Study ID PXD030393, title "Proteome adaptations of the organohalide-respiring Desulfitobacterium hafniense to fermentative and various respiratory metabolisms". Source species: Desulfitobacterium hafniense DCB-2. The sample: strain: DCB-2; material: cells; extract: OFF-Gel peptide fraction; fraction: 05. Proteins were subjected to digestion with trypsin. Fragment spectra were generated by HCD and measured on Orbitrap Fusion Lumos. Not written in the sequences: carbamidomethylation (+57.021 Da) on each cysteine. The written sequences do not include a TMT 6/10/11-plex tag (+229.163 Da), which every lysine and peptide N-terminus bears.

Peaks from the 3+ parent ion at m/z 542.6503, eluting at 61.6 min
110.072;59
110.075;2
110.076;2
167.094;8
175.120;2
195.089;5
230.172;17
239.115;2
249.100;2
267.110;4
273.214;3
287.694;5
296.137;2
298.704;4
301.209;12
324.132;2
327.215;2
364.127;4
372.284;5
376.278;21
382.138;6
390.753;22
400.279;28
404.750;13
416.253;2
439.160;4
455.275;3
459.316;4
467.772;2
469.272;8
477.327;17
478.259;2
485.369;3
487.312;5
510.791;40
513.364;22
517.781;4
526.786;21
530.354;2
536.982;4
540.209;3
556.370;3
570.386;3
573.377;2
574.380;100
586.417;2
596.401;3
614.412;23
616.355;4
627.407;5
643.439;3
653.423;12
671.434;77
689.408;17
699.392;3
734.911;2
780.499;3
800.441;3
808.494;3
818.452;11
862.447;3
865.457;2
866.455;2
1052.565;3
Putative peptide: AVITGHEDPTK
Est. probability: 0.99
Alternative assignments: none close
Chemical formula: C66[13C]8H122N16[15N]2O22; Precursor mass error: +6.2 ppm; Matched intensity: 82%; Bond coverage: 10 of 10; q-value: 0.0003; Protein's organism: Desulfitobacterium hafniense; Measured neutral mass: 1624.929 Da; Cleavage: one end was not made by the enzyme; Order taken from the database: none
Fragment annotation: y1 = 376.278, y2 = 477.327, y3 = 574.380, y3²⁺ = 287.694, y4 = 689.408, y5 = 818.452, y6²⁺ = 478.259, b1 = 301.209, b2 = 400.279, b3 = 513.364, b4 = 614.412, b5 = 671.434, b6 = 808.494, b6²⁺ = 404.750, b7²⁺ = 469.272, b8 = 1052.565, b8²⁺ = 526.786, y2-H2O = 459.316, y3-H2O = 556.370, y5-H2O = 800.441, b4-H2O = 596.401, b5-H2O = 653.423, b8-H2O²⁺ = 517.781, a1 = 273.214, a2 = 372.284, a3 = 485.369, a4 = 586.417, a5 = 643.439, a6 = 780.499, internal-GH-CO = 167.094, internal-GH = 195.089, internal-HE-CO = 239.115, internal-HE-H2O = 249.100, internal-HE = 267.110, internal-TGH = 296.137, internal-GHE = 324.132, internal-HED-H2O = 364.127, internal-HED = 382.138, internal-GHED = 439.160, immonium H = 110.072, tag ion = 230.172